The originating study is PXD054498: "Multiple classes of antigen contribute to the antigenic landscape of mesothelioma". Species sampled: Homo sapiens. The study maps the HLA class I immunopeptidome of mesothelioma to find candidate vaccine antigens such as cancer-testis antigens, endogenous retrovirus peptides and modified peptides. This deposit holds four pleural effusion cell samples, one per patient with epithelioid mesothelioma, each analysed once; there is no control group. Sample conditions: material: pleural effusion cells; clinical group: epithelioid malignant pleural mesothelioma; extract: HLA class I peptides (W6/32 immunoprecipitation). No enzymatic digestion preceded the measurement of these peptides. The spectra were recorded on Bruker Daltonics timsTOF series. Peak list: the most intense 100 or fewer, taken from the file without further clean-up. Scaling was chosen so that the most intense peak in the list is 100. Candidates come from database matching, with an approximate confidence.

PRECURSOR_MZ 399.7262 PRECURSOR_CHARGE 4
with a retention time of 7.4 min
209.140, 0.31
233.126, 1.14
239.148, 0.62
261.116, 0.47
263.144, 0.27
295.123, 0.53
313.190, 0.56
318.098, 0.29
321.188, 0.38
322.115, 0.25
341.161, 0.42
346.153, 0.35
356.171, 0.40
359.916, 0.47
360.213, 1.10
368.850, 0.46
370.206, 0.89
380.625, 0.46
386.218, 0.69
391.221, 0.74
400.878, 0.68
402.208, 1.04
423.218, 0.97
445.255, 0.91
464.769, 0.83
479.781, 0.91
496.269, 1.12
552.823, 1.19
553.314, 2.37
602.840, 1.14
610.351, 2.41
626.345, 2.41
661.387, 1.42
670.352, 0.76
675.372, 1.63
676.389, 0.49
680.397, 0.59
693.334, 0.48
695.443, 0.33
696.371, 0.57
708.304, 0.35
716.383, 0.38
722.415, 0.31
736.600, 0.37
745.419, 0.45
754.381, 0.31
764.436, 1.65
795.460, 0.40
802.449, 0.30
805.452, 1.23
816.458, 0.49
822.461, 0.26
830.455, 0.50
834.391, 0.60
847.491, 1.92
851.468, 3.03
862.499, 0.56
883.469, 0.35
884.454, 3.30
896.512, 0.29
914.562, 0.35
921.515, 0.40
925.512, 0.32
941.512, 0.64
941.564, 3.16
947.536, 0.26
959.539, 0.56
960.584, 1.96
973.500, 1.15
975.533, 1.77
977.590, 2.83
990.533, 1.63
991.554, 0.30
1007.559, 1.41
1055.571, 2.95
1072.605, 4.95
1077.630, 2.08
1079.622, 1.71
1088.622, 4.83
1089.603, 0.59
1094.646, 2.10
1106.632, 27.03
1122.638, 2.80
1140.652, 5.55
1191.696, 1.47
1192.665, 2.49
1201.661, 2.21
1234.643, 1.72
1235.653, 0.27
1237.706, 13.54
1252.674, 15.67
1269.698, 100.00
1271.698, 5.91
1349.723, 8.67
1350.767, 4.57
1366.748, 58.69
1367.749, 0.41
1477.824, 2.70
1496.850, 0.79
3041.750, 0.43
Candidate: TKPYVRSKGRKFE
Confidence: almost certain, 99%
Chemical formula: C72H118N22O19; Precursor mass error: -11.7 ppm; Intensity explained: 68%; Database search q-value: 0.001; Protein: Large ribosomal subunit protein eL18 (RPL18, Q07020); Protein positions: 163-175; Taxon: Homo sapiens; Observed mass: 1594.876 Da
Fragment assignments:
mz,ion
295.123,y(2)
423.218,y(3)
764.436,y(6)
851.468,y(7)
1007.559,y(8)
1106.632,y(9)
1269.698,y(10)
1366.748,y(11)
990.533,y(8)-NH3
1088.622,y(9)-H2O
1089.603,y(9)-NH3
1252.674,y(10)-NH3
626.345,y(10)-H2O^2
1349.723,y(11)-NH3
675.372,y(11)-NH3^2
1477.824,y(12)-NH3
1367.749,y(11) M+1